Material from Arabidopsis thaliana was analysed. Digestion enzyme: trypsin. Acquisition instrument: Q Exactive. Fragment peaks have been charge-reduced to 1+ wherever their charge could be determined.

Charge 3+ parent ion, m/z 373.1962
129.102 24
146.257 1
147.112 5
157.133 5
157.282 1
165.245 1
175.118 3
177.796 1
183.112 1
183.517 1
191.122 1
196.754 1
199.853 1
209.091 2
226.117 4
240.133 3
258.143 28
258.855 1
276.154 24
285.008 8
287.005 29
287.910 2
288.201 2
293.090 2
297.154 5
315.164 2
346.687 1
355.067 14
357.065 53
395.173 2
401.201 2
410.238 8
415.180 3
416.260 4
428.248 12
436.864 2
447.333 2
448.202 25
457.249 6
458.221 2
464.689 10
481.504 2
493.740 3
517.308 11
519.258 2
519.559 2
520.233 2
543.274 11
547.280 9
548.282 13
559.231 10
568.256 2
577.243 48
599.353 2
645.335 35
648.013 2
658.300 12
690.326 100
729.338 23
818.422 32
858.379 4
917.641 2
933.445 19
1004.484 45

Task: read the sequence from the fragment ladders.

Taking the precursor at m/z 373.1962 with its charge of 3+, we get a neutral mass of 1116.567 Da.

For the y series, read from the C-terminus and start from water plus a proton (19.018):
y1 147.112: +128.094 = K
y2 276.154: +129.042 = E
y4 448.202: +172.048 = perhaps D + G (order unknown)
y5 577.243: +129.041 = E
y6 690.326: +113.083 = L/I
y7 818.422: +128.096 = K
y8 933.445: +115.023 = D
y9 1004.484: +71.039 = A
Beyond the last y ion, up to the whole peptide (MH+): 113.09 = L/I

Combined: LADKLE(172.048 Da)EK. These steps give only the mass of each gap. L = Leu or Ile.

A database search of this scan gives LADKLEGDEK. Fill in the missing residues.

172.048: GD, 172.048 by calculation
Its calculated mass is 1116.566 Da, and the precursor gives 1116.567.

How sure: 99%
Fragment assignments:
129.102: y1-H2O+
147.112: y1+
157.133: a2+
258.143: y2-H2O+
276.154: y2+
315.164: int(ADK)
401.201: y7-NH3++
410.238: b4-H2O+
415.180: int(LEGD)
428.248: b4+
448.202: y4+
458.221: y8-H2O++
493.740: y9-H2O++
559.231: y5-H2O+
577.243: y5+
690.326: y6+
818.422: y7+
933.445: y8+
1004.484: y9+